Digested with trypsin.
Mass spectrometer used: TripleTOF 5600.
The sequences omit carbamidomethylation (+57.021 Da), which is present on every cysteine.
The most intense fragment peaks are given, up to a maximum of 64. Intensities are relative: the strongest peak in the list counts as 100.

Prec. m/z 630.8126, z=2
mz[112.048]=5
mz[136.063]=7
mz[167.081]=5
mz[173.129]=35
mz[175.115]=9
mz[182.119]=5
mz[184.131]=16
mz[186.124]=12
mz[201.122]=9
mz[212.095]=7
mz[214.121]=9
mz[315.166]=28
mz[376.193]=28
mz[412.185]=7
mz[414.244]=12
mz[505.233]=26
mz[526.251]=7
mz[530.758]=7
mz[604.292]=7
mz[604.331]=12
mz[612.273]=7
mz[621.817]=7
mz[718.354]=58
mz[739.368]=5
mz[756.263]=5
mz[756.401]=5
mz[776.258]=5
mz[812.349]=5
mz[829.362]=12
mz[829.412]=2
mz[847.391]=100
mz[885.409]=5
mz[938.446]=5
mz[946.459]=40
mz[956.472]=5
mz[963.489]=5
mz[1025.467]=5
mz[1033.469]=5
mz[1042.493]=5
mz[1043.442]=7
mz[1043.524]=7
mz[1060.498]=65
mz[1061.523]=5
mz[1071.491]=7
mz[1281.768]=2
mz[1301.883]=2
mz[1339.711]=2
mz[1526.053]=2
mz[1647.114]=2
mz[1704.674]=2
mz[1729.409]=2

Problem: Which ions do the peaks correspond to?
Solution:
376.193  y3 +SNR
505.233  y4 +E
718.354  y6 +NV
847.391  y7 +E
946.459  y8 +V
1060.498  y9 +N
530.758  y9(2+)
201.122  b2 +SI
315.166  b3 +N
756.401  b7
1042.493  y9-H2O
526.251  b5-NH3
739.368  b7-NH3
173.129  a2
621.817  prec-H2O(2+)

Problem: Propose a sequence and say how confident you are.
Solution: SINVENVESNR, firm, 99%

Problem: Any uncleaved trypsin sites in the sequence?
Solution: Count: 0.

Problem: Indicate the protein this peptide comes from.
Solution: Fructose-bisphosphate aldolase 4, cytosolic (FBA4, F4KGQ0), residues 76 to 86 (not unique: other genes encoding it, 4).

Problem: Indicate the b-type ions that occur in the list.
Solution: b2, b3 and b7.